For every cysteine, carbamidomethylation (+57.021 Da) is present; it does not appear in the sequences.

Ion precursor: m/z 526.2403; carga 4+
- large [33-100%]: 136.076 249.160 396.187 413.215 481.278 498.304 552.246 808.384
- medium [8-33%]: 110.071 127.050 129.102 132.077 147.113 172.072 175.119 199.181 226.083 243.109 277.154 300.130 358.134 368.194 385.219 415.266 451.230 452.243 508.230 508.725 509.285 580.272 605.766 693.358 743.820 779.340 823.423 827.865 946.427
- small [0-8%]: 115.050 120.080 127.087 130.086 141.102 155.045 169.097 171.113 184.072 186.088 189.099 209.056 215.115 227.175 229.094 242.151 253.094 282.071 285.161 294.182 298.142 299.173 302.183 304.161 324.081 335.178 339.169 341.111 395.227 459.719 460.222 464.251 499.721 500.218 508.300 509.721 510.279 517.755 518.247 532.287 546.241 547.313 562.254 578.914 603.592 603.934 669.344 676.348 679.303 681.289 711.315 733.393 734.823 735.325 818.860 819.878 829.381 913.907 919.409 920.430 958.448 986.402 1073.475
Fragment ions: 147.11: y1 +K | 294.18: y2 +F | 395.23: y3 +T | 532.29: y4 +H | 669.34: y5 +H | 335.18: y5^2 | 958.45: y8 +SSD | 1073.48: y9 +D | 605.77: y10^2 +H | 679.30: y11^2 +F | 743.82: y12^2 +E | 779.34: y13^2 +A | 827.87: y14^2 +P | 552.25: y14^3 | 277.15: b2 +YL | 603.59: b16^3 | 129.10: y1-18 | 130.09: y1-17 | 734.82: y12-18^2 | 818.86: y14-18^2 | 249.16: a2 | 298.14: internal PAE | 110.07: H immonium | 120.08: F immonium | 136.08: Y immonium | 735.33: y12-18^2 iso1
Candidate sequences:
1. YLGNPAEFHDSSDHHTFK, probability 99%
Elemental formula: C94H128N26O30 | Calculated mass: 2100.9290 Da | Precursor error: +1.5 ppm | Matched intensity: 26% | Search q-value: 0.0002 | From protein: Reticulocalbin-1 (Rcn1, Q05186) | Residues: 142-159 | Precursor neutral mass: 2100.932 Da | Specificity: one end was not made by the enzyme

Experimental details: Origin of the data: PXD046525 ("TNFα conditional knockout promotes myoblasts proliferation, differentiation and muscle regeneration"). The sample analysed here came from Mus musculus. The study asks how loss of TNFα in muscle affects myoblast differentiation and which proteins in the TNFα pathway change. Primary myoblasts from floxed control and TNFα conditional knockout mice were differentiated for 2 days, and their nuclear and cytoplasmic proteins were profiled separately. Recorded for this sample: material: primary myoblasts; genotype: floxed control (Tnf flox); time: 2 days differentiation; extract: cytoplasmic protein fraction. Proteolytic enzyme: trypsin. Instrument and fragmentation method: Orbitrap Exploris 480, HCD.